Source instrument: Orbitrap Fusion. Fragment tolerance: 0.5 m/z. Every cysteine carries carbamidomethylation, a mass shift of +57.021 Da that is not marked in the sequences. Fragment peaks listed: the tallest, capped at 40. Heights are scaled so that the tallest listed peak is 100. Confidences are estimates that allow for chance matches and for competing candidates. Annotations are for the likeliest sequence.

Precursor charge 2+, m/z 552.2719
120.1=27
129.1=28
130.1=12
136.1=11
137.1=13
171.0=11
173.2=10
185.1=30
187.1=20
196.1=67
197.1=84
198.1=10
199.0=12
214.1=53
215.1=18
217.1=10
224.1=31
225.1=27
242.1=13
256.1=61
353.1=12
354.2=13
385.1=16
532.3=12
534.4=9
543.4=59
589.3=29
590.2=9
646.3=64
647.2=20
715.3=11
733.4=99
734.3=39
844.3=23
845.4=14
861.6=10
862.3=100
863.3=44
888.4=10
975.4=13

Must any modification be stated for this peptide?
Yep: a heavy SILAC label on R10.

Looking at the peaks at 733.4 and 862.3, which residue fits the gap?
A residue mass of 129.0, that of glutamate (E), matches the observed gap of 128.9.

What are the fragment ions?
120.1 -> imm(F), 185.1 -> y1, 214.1 -> a2, 224.1 -> b2-H2O, 242.1 -> b2, 256.1 -> y2, 353.1 -> b3-H2O, 354.2 -> b3-NH3, 385.1 -> y3, 532.3 -> y4, 543.4 -> parent-H2O++, 589.3 -> y5, 590.2 -> y5 isotope, 646.3 -> y6, 647.2 -> y6 isotope, 715.3 -> y7-H2O, 733.4 -> y7, 734.3 -> y7 isotope, 844.3 -> y8-H2O, 862.3 -> y8, 863.3 -> y8 isotope, 975.4 -> y9

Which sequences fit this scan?
#1 QLESGGFEAR[Label:13C(6)15N(4)] | very high

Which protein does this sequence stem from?
Exocyst complex component 8 (EXOC8, Q8IYI6), residues 16 to 25.

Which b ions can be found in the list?
b2.